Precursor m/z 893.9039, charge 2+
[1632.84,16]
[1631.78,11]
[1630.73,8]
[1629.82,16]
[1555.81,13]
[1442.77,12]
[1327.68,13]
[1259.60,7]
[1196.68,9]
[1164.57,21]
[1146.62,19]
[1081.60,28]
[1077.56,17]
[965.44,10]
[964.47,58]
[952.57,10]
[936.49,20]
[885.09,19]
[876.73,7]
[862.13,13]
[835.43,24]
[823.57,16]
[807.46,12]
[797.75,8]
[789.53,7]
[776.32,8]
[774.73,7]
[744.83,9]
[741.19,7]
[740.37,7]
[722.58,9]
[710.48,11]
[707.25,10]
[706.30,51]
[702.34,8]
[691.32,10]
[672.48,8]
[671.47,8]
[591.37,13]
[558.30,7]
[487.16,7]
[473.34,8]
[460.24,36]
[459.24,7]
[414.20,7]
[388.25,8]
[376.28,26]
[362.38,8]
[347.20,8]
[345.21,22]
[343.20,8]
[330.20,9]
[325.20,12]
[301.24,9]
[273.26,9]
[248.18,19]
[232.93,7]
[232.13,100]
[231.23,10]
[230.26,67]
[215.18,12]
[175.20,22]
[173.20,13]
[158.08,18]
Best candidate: (tmt)-DDMDEEISIYDGR
Estimated probability: 99%
Modified residues: a TMT 6/10/11-plex tag on the N-terminus | Chemical formula: C71[13C]4H116N17[15N]O30S | Calculated mass: 1785.7930 Da | Matched intensity: 61% | Source protein: Calmegin (CLGN, O14967) | Protein's organism: Homo sapiens | Measured neutral mass: 1785.793 Da | Order taken from the database: I9-Y10
Fragment assignments:
- y1, 175.20
- y2, 232.13
- y3, 347.20
- y6, 710.48
- y7, 823.57
- y8, 952.57
- y9, 1081.60
- y10, 1196.68
- y11, 1327.68
- y12, 1442.77
- b1, 345.21
- b2, 460.24
- b3, 591.37
- b4, 706.30
- b5, 835.43
- b6, 964.47
- b7, 1077.56
- b8, 1164.57
- b11, 1555.81
- y1-NH3, 158.08
- y2-NH3, 215.18
- y3-NH3, 330.20
- b8-H2O, 1146.62
- b9-H2O, 1259.60
- a5, 807.46
- a6, 936.49
- precursor-H2O^2+, 885.09
- b4 isotope, 707.25
- b6 isotope, 965.44

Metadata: Biological source: Homo sapiens. The peptides result from digestion with trypsin. Fragmentation by HCD; spectra measured on Orbitrap Fusion. Expect fragment mass errors of up to 0.5 m/z.